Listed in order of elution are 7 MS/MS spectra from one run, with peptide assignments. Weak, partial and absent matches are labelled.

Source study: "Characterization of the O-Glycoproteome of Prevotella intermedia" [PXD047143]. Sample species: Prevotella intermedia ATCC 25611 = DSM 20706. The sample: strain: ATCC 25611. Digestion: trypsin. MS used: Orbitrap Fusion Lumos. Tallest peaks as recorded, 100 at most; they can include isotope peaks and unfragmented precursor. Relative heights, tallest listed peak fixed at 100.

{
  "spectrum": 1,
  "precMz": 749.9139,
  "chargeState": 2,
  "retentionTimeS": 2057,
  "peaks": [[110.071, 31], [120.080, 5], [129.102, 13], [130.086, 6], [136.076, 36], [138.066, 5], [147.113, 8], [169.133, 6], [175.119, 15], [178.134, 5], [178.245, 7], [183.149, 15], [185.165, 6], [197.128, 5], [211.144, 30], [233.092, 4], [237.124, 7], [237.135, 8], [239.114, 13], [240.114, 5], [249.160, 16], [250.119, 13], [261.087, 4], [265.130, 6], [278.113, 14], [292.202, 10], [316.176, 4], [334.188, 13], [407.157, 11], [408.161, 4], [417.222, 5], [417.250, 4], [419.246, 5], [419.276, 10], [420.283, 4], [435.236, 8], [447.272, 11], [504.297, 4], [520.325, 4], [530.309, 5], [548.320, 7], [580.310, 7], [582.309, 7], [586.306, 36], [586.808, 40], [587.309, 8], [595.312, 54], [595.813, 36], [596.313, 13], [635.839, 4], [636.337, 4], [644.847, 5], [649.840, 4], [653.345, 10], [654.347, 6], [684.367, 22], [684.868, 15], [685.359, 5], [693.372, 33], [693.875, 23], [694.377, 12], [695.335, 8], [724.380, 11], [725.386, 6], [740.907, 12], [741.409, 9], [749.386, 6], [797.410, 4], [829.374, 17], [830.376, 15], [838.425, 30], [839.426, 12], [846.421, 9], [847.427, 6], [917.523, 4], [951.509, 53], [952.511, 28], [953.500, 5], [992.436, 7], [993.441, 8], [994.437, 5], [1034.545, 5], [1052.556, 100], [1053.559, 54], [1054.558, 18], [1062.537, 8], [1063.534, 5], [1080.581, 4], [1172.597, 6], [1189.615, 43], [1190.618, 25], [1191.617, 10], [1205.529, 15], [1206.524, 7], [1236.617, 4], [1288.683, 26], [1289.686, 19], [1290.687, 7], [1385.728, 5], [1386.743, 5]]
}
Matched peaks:
110.07 → Imm-H
136.08 → Imm-Y
169.13 → internal-PV-CO
175.12 → y1
183.15 → a2
197.13 → internal-PV
211.14 → b2
237.14 → internal-VH
239.11 → internal-HT
292.20 → b3-H2O
334.19 → internal-PVH
419.25 → y3
419.28 → a4
420.28 → a4 13C
435.24 → internal-PVHT
447.27 → b4
520.33 → a5
530.31 → b5-H2O
548.32 → b5
582.31 → y4
586.31 → y10-H2O^2
586.81 → y10-H2O^2 13C
587.31 → y10-H2O^2 13C2
595.31 → y10^2
595.81 → y10^2 13C
596.31 → y10^2 13C2
635.84 → y11-H2O^2
636.34 → y11-NH3^2
644.85 → y11^2
653.35 → y5
654.35 → y5 13C
684.37 → y12-H2O^2
684.87 → y12-H2O^2 13C
693.37 → y12^2
693.88 → y12^2 13C
694.38 → y12^2 13C2
724.38 → y6
725.39 → y6 13C
740.91 → parent-H2O^2
741.41 → parent-H2O^2 13C
838.43 → y7
839.43 → y7 13C
917.52 → b9
951.51 → y8
952.51 → y8 13C
1034.55 → y9-H2O
1052.56 → y9
1053.56 → y9 13C
1054.56 → y9 13C2
1080.58 → b10
1172.60 → y10-NH3
1189.62 → y10
1190.62 → y10 13C
1191.62 → y10 13C2
1288.68 → y11
1289.69 → y11 13C
1290.69 → y11 13C2
1385.73 → y12
1386.74 → y12 13C
ID: IPVHTLNAAYMIR
Conf.: firm, 99%
Formula: C68H111N19O17S | Precursor error: +0.4 ppm | Stretches of unproven order: M11-I12

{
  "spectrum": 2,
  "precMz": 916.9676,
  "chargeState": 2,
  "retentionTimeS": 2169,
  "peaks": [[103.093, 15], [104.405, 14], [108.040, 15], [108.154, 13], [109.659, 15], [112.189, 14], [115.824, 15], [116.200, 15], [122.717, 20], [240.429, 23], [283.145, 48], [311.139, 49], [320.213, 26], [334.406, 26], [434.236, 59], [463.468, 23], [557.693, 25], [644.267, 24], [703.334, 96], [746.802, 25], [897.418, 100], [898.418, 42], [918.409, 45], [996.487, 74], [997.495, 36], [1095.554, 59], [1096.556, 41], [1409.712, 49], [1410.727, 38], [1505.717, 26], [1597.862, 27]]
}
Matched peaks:
283.15 → a2
311.14 → b2
434.24 → y4
703.33 → y7
897.42 → y8
898.42 → y8 13C
996.49 → y9
997.50 → y9 13C
1095.55 → y10
1096.56 → y10 13C
1409.71 → y13
1410.73 → y13 13C
ID: FYITNVVVH[+57.0215]GPDGTTR
Conf.: tentative, 40%

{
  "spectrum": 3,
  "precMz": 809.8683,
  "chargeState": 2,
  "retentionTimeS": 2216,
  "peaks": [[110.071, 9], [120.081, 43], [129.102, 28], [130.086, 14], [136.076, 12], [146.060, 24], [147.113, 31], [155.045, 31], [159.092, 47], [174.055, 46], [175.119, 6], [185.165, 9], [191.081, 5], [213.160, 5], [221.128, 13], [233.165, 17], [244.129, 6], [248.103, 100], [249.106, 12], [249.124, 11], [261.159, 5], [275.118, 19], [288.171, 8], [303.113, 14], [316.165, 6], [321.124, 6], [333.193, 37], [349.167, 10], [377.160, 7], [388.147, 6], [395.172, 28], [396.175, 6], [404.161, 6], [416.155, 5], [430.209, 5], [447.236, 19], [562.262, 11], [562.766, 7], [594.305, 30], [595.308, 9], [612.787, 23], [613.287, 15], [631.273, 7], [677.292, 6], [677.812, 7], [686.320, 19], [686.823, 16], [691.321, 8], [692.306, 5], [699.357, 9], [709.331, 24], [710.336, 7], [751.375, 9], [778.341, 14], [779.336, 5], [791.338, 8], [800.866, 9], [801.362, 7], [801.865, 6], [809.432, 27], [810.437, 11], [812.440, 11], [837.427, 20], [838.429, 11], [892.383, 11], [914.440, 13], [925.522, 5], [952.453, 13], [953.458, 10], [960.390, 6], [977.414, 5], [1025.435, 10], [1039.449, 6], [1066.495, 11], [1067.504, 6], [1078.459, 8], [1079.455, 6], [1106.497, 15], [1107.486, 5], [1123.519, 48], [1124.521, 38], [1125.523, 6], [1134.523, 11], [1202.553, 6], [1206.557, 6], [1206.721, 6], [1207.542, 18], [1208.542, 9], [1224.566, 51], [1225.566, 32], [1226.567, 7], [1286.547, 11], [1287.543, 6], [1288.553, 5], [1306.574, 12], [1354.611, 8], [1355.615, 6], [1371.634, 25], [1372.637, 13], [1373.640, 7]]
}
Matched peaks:
120.08 → Imm-F
129.10 → y1-H2O
130.09 → y1-NH3
147.11 → y1
159.09 → Imm-W
221.13 → internal-FT-CO
244.13 → internal-DK
248.10 → b2
249.11 → b2 13C
249.12 → internal-FT
316.17 → y2-NH3
333.19 → y2
377.16 → b3-H2O
388.15 → internal-TGND
395.17 → b3
396.18 → b3 13C
430.21 → y3-NH3
447.24 → y3
562.26 → y9^2
562.77 → y9^2 13C
594.31 → y4
595.31 → y4 13C
612.79 → y10^2
613.29 → y10^2 13C
677.81 → y11-NH3^2
686.32 → y11^2
686.82 → y11^2 13C
691.32 → y5-H2O
692.31 → y5-NH3
709.33 → y5
710.34 → y5 13C
800.87 → parent-H2O^2
801.36 → parent-H2O^2 13C
801.87 → parent-H2O^2 13C2
837.43 → y6
838.43 → y6 13C
952.45 → y7
953.46 → y7 13C
1025.44 → b9
1066.50 → y8
1067.50 → y8 13C
1106.50 → y9-NH3
1123.52 → y9
1124.52 → y9 13C
1125.52 → y9 13C2
1206.56 → y10-H2O
1207.54 → y10-NH3
1208.54 → y10-NH3 13C
1224.57 → y10
1225.57 → y10 13C
1226.57 → y10 13C2
1286.55 → b11
1287.54 → b11 13C
1288.55 → b11 13C2
1354.61 → y11-NH3
1355.62 → y11-NH3 13C
1371.63 → y11
1372.64 → y11 13C
1373.64 → y11 13C2
ID: GW[+3.9949]FTGNDKDFNWK
Conf.: good, 90%
Formula: C75H99N19O22 | Precursor error: +0.5 ppm | Stretches of unproven order: G1-W2

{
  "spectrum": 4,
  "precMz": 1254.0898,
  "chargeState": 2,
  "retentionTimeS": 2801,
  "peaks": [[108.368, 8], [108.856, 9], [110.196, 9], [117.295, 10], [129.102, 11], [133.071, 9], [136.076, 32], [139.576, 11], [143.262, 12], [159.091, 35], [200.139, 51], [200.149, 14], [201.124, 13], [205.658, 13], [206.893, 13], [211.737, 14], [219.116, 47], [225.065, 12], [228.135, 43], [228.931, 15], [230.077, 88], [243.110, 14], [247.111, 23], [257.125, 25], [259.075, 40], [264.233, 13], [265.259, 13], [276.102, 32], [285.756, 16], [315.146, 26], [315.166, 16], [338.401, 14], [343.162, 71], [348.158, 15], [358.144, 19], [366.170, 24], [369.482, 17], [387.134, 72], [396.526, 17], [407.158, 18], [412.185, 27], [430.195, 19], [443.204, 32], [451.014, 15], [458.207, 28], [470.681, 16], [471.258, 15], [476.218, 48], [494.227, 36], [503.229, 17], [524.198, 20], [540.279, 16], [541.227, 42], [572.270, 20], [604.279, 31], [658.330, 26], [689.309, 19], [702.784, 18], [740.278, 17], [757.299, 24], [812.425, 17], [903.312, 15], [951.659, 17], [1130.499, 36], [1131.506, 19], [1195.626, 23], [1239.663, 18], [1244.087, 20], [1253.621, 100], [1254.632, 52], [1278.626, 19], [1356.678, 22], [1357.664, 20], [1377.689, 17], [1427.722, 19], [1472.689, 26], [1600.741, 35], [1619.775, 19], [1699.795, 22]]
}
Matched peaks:
159.09 → Imm-W
201.12 → y2-H2O
230.08 → b2
315.17 → a3
343.16 → b3
348.16 → y3-H2O
366.17 → y3
412.19 → b4-H2O
430.20 → b4
443.20 → internal-WQQ
471.26 → internal-QVKD
476.22 → y4-H2O
494.23 → y4
503.23 → internal-QQM[+15.9949]V
541.23 → b5-H2O
604.28 → y5-H2O
757.30 → b7-H2O
1130.50 → b10
1131.51 → b10 13C
1278.63 → y10
1357.66 → b12
1377.69 → y11
1472.69 → b13
1600.74 → b14
1619.78 → y13
1699.80 → b15
ID: DNLSESELNQVKDQVWQQM[+15.9949]VT
Conf.: firm, 99%
Formula: C105H167N29O40S | Precursor error: +0.2 ppm | Stretches of unproven order: D1-N2, E5-L8, N9-Q10, W16-Q17, M19-T21

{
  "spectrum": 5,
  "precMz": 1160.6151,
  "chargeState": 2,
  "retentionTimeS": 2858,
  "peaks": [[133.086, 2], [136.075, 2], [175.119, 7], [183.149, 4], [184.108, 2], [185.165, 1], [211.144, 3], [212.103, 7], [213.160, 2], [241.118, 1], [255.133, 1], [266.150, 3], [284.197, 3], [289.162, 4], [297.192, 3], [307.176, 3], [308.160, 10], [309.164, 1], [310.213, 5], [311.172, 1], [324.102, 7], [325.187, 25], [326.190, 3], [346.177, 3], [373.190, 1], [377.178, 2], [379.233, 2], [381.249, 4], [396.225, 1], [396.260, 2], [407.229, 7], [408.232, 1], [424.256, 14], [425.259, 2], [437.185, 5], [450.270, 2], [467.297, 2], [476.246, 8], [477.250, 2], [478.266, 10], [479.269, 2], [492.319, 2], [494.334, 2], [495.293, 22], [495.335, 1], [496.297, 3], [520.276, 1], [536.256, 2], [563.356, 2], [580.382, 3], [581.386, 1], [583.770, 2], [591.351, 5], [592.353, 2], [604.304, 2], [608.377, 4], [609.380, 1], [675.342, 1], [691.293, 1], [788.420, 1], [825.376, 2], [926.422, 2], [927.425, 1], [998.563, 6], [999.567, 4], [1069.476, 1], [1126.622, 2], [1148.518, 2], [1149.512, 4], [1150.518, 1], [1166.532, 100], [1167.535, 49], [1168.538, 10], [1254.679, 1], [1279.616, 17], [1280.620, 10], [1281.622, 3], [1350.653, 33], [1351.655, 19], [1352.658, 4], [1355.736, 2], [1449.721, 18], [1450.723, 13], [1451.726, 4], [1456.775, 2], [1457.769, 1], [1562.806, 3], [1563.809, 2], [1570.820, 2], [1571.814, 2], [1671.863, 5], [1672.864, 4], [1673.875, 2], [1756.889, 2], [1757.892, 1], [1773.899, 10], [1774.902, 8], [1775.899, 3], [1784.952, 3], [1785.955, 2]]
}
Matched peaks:
136.08 → Imm-Y
175.12 → y1
289.16 → y2
324.10 → b2
437.19 → b3
536.26 → b4
604.30 → y5
675.34 → y6
788.42 → y7
998.56 → y9
999.57 → y9 13C
1126.62 → y10
1254.68 → y11
1355.74 → y12
1456.78 → y13
1457.77 → y13 13C
1570.82 → y14
1571.81 → y14 13C
1671.86 → y15
1672.86 → y15 13C
1673.88 → y15 13C2
1784.95 → y16
1785.96 → y16 13C
ID: YC[+57.0215]IVITNTTQQPILASLDNR
Conf.: good, 90%
Formula: C100H166N28O33S | Precursor error: +11.4 ppm | Stretches of unproven order: Y1-C2, P12-I13, S16-D18

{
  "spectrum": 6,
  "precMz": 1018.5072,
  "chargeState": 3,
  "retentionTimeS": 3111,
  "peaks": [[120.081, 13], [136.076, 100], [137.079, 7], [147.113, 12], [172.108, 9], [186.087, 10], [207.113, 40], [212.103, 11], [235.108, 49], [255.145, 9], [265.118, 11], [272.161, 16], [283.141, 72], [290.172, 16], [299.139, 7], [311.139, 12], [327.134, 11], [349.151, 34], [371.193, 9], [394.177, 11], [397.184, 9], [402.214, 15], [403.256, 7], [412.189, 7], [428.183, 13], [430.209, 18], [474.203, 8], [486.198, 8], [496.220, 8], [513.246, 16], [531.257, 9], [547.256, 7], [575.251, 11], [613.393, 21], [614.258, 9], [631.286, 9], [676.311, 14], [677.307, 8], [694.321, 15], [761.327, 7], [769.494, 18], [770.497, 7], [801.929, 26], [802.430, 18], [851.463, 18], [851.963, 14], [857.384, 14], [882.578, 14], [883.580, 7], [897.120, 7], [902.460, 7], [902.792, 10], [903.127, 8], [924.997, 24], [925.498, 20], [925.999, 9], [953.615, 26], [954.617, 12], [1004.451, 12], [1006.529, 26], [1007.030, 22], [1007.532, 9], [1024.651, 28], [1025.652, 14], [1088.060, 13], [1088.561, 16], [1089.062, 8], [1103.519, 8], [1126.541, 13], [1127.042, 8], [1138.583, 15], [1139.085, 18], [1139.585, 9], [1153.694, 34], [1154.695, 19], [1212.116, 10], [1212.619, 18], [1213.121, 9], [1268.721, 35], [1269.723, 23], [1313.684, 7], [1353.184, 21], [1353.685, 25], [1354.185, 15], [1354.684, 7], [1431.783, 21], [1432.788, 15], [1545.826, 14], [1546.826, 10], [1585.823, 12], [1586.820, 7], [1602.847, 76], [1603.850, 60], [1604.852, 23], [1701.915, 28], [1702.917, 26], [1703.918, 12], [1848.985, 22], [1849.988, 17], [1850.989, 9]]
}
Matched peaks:
120.08 → Imm-F
136.08 → Imm-Y
137.08 → Imm-Y 13C
147.11 → y1
186.09 → internal-AN
207.11 → a2
212.10 → internal-NP
235.11 → b2
265.12 → internal-TY
272.16 → y2-H2O
283.14 → internal-ANP
290.17 → y2
299.14 → internal-YY-CO
311.14 → internal-YF
327.13 → internal-YY
349.15 → b3
394.18 → internal-FTY-H2O
397.18 → internal-NPGQ
403.26 → y3
412.19 → internal-FTY
428.18 → internal-TYY
430.21 → internal-PGQF
474.20 → internal-YYF
486.20 → b5-NH3
531.26 → internal-PGQFT
575.25 → internal-FTYY
613.39 → y5
614.26 → b6-NH3
631.29 → b6
694.32 → internal-PGQFTY
761.33 → b7-NH3
769.49 → y6
770.50 → y6 13C
801.93 → y14^2
802.43 → y14^2 13C
851.46 → y15^2
851.96 → y15^2 13C
882.58 → y7
883.58 → y7 13C
902.46 → y23^3
902.79 → y23^3 13C
903.13 → y23^3 13C2
925.00 → y16^2
925.50 → y16^2 13C
926.00 → y16^2 13C2
953.62 → y8
954.62 → y8 13C
1006.53 → y17^2
1007.03 → y17^2 13C
1007.53 → y17^2 13C2
1024.65 → y9
1025.65 → y9 13C
1088.06 → y18^2
1088.56 → y18^2 13C
1089.06 → y18^2 13C2
1138.58 → y19^2
1139.09 → y19^2 13C
1139.59 → y19^2 13C2
1153.69 → y10
1154.70 → y10 13C
1212.12 → y20^2
1212.62 → y20^2 13C
1213.12 → y20^2 13C2
1268.72 → y11
1269.72 → y11 13C
1353.18 → y23^2
1353.69 → y23^2 13C
1354.19 → y23^2 13C2
1354.68 → y23^2 13C3
1431.78 → y12
1432.79 → y12 13C
1545.83 → y13
1546.83 → y13 13C
1585.82 → y14-NH3
1586.82 → y14-NH3 13C
1602.85 → y14
1603.85 → y14 13C
1604.85 → y14 13C2
1701.92 → y15
1702.92 → y15 13C
1703.92 → y15 13C2
1848.99 → y16
1849.99 → y16 13C
1850.99 → y16 13C2
ID: YANPGQFTYYFVGNYDEAALRPLIE[+14.0157]K
Conf.: good, 90%
Formula: C144H205N33O41 | Precursor error: +0.9 ppm | Stretches of unproven order: Y1-A2, P4-Q6, P22-L23

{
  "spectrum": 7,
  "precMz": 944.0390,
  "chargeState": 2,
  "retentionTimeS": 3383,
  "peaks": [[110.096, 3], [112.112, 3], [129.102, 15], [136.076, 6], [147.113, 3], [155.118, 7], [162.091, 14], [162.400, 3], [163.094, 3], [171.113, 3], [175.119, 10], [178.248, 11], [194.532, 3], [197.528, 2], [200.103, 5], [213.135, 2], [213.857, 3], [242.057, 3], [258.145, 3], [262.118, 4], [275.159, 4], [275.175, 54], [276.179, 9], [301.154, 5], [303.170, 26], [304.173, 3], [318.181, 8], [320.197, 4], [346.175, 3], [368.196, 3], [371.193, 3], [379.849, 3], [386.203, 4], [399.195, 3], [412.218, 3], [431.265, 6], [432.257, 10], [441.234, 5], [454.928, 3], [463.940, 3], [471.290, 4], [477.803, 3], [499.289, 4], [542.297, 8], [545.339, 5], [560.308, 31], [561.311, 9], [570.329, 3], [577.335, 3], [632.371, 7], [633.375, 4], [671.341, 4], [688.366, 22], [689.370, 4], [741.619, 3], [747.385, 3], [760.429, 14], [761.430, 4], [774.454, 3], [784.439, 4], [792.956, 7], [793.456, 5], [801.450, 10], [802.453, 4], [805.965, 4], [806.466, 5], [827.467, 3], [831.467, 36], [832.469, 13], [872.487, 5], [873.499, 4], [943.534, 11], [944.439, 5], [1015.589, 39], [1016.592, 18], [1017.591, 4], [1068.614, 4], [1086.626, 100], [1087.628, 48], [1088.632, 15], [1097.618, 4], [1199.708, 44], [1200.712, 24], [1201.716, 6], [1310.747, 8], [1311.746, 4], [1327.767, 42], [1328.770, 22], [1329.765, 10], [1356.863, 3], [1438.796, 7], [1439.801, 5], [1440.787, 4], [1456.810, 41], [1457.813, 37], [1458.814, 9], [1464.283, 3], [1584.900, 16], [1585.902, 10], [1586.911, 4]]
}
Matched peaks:
112.11 → a1
136.08 → Imm-Y
171.11 → internal-IG
175.12 → y1
200.10 → internal-AQ
258.15 → internal-KE
275.18 → a2
276.18 → a2 13C
303.17 → b2
304.17 → b2 13C
371.19 → internal-EQI
386.20 → internal-KEQ
431.27 → b3
432.26 → y4
499.29 → y10-H2O^2
542.30 → b4-H2O
545.34 → y5
560.31 → b4
561.31 → b4 13C
632.37 → y6
633.38 → y6 13C
671.34 → b5-NH3
688.37 → b5
689.37 → b5 13C
760.43 → y7
761.43 → y7 13C
784.44 → y15-NH3^2
792.96 → y15^2
793.46 → y15^2 13C
801.45 → b6
802.45 → b6 13C
831.47 → y8
832.47 → y8 13C
872.49 → b7
1015.59 → y10
1016.59 → y10 13C
1017.59 → y10 13C2
1068.61 → y11-H2O
1086.63 → y11
1087.63 → y11 13C
1088.63 → y11 13C2
1199.71 → y12
1200.71 → y12 13C
1201.72 → y12 13C2
1310.75 → y13-NH3
1311.75 → y13-NH3 13C
1327.77 → y13
1328.77 → y13 13C
1329.77 → y13 13C2
1438.80 → b13-NH3
1439.80 → b13-NH3 13C
1456.81 → y14
1457.81 → y14 13C
1458.81 → y14 13C2
1584.90 → y15
1585.90 → y15 13C
1586.91 → y15 13C2
ID: [+26.0157]-LYKEQIAALAQSIGSLR
Conf.: good, 90%
Precursor error: +0.5 ppm | Stretches of unproven order: L1-Y2, A8-L9, G14-L16